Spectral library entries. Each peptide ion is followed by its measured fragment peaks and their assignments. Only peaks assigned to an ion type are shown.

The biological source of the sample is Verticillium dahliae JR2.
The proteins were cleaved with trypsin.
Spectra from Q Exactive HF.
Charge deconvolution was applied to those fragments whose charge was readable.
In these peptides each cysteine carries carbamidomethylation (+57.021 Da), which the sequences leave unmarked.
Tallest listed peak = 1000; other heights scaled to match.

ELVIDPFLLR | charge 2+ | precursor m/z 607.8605
86.10	185 immonium L/I
120.08	25 immonium F
175.12	68 y1
185.17	91 internal LV-CO
201.12	20 internal ID-CO
213.16	39 internal LV
215.14	336 a2
225.12	56 b2-H2O
229.12	26 internal ID
243.13	282 b2
245.13	21 internal PF
288.20	11 y2
324.19	59 b3-H2O
328.19	33 internal VID
342.20	67 b3
401.29	23 y3
548.36	19 y4
628.38	20 y5-NH3
645.41	1000 y5
760.44	182 y6
873.52	218 y7
972.59	141 y8
Match confidence: very high